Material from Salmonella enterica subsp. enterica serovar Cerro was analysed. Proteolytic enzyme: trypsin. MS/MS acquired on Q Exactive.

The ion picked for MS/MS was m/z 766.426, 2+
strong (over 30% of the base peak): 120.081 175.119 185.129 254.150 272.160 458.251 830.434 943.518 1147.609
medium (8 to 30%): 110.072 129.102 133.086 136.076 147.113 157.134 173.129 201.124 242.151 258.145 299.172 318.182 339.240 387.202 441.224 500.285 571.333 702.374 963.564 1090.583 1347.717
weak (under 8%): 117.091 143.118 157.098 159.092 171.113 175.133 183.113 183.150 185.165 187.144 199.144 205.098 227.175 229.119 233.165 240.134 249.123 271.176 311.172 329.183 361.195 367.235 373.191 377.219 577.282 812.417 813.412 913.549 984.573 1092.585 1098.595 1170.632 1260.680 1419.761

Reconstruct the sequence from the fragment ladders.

For the precursor at m/z 766.426 in charge state 2+, the neutral mass is 1530.837 Da.

y series read C-terminus first; origin at water plus a proton (19.018):
y1 175.119: +156.101 = R
y2 361.195: +186.076 = W
y3 458.251: +97.056 = P
y4 571.333: +113.082 = L/I
y5 702.374: +131.041 = M
y6 830.434: +128.060 = Q
y7 943.518: +113.084 = L/I
y8 1090.583: +147.065 = F
y9 1147.609: +57.026 = G
y10 1260.680: +113.071 = L/I
y11 1347.717: +87.037 = S
Step from the last y ion to MH+: 184.13 = a gap that fits A + L/I (order open)

b ions in order from the N-terminus, measured from a proton (1.007):
b2 185.129: +184.122 = a gap that fits A + L/I (order open)
b3 272.160: +87.031 = S

Result: (184.122 Da)SLGFLQMLPWR, incomplete where a mass is shown. Any L could be I.

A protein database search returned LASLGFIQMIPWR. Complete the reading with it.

184.122 Da is LA, whose residues add up to 184.121.
Its calculated mass is 1530.838 Da, and the precursor gives 1530.837.

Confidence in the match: firm
Fragment matches:
120.08 immonium F
143.12 internal LG-CO
157.13 a2
159.09 immonium W
171.11 internal LG
173.13 internal SL-CO
175.12 y1
183.11 internal SL-H2O
185.13 b2
201.12 internal SL
205.10 internal GF
240.13 internal SLG-H2O
242.15 internal IQ
254.15 b3-H2O
258.15 internal SLG
272.16 b3
318.18 internal LGF
329.18 internal ASLG
361.20 y2
367.24 b4-H2O
373.19 internal IQM
441.22 y3-NH3
458.25 y3
571.33 y4
702.37 y5
813.41 y6-NH3
830.43 y6
943.52 y7
1090.58 y8
1147.61 y9
1260.68 y10
1347.72 y11